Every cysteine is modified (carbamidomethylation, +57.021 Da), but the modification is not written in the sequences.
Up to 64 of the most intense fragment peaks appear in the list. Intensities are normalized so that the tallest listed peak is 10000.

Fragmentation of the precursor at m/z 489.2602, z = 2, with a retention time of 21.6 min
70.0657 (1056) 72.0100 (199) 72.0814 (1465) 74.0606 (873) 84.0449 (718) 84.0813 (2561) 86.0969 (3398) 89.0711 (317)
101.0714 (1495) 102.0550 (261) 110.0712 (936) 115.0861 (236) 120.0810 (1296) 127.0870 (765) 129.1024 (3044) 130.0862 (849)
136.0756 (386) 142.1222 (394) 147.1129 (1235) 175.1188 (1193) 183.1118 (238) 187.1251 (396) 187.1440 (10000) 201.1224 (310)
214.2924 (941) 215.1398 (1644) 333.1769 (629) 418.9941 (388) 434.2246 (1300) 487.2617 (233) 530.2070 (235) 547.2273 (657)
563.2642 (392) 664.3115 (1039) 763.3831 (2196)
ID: TIVTETGEK (prob. 99%)
Error: -1.9 ppm
From protein: Small ribosomal subunit protein eS1 (DPMN_115966, A0A9D4KNV9)
Organism: Dreissena polymorpha
Neutral mass: 976.506 Da
Assignments:
70.0657 (1056) [unknown] 72.0100 (199) [unknown] 72.0814 (1465) [V immonium] 74.0606 (873) [a1] 84.0449 (718) [E-H2O immonium] 84.0813 (2561) [K-NH3 immonium] 86.0969 (3398) [L/I immonium] 89.0711 (317) [unknown]
101.0714 (1495) [unknown] 102.0550 (261) [E immonium] 110.0712 (936) [unknown] 115.0861 (236) [unknown] 120.0810 (1296) [unknown] 127.0870 (765) [unknown] 129.1024 (3044) [y1-H2O] 130.0862 (849) [y1-NH3]
136.0756 (386) [unknown] 142.1222 (394) [unknown] 147.1129 (1235) [y1] 175.1188 (1193) [unknown] 183.1118 (238) [int(VT-H2O)] 187.1251 (396) [unknown] 187.1440 (10000) [a2] 201.1224 (310) [int(VT)]
214.2924 (941) [unknown] 215.1398 (1644) [b2] 333.1769 (629) [y3] 418.9941 (388) [unknown] 434.2246 (1300) [y4] 487.2617 (233) [unknown] 530.2070 (235) [unknown] 547.2273 (657) [unknown]
563.2642 (392) [y5] 664.3115 (1039) [y6] 763.3831 (2196) [y7]

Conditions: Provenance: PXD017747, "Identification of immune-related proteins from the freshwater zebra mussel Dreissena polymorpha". Material from Dreissena polymorpha was analysed. Proteolysis was carried out with trypsin. Mass spectrometer: Q Exactive HF.